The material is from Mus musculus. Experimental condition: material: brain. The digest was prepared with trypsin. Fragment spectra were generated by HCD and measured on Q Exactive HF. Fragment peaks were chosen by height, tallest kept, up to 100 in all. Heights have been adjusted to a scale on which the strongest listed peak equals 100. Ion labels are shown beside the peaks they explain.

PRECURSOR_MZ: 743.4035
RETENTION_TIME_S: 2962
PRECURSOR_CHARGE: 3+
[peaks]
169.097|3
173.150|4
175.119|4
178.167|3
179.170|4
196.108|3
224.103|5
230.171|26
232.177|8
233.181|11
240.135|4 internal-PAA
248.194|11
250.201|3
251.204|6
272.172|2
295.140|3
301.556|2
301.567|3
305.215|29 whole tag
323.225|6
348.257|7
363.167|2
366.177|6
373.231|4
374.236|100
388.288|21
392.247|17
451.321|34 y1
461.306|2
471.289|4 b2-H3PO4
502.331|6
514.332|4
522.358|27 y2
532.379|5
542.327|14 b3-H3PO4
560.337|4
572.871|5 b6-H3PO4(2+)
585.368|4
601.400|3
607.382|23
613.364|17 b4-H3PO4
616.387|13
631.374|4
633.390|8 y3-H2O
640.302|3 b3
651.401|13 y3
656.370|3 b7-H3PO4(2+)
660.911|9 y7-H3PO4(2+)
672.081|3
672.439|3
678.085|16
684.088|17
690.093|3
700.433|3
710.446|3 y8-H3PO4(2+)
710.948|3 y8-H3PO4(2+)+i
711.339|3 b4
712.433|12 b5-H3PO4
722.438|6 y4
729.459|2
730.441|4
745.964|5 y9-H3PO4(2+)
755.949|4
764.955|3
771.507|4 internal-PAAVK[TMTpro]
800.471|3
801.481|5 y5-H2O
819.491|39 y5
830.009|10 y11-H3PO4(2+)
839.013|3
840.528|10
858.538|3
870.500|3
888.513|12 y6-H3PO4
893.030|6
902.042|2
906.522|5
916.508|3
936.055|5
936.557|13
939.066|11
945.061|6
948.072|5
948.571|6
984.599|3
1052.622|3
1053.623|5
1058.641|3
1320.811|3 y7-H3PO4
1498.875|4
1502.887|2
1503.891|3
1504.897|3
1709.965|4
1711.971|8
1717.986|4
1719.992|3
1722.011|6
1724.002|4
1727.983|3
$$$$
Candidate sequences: {"[TMTpro]-S[Phospho]PAAVK[TMTpro]S[Phospho]PAEAK[TMTpro]": "near certain"}
Modifications: a TMTpro tag on the N-terminus, phosphorylation on S1, a TMTpro tag on K6, phosphorylation on S7 and a TMTpro tag on K12; Formula: C74[13C]21H163N17[15N]6O32P2; Precursor error: +2.3 ppm; Matched intensity: 34%; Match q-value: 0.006; Protein: Neurofilament heavy polypeptide (Nefh, P19246); Location: 721-732; Organism: Mus musculus; Measured neutral mass: 2227.189 Da